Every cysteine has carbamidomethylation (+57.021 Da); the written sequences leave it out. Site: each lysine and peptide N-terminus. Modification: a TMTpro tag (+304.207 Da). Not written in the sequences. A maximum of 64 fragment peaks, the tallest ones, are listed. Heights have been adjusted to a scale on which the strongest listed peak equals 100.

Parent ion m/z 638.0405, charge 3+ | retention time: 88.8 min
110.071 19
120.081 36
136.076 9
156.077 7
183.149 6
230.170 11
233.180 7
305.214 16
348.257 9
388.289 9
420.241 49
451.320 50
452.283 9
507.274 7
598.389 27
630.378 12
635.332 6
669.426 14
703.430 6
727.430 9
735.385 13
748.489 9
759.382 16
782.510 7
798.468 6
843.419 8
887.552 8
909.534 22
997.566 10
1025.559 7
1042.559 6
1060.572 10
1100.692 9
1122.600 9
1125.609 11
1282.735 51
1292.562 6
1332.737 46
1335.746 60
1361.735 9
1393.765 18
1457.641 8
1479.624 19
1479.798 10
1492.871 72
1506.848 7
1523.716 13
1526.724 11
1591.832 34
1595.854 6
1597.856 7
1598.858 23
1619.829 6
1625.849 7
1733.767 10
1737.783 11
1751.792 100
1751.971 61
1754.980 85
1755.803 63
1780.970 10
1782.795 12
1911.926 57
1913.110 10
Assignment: no confident match
Neutral mass: 1911.100 Da

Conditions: Organism of origin: Rattus norvegicus. Experimental condition: material: hippocampus; time: aged (70 weeks old at start); tmt mix: ethanol gavage and water gavage rats; fraction: 6. Proteolytic enzyme: trypsin. Acquisition was done on Q Exactive HF.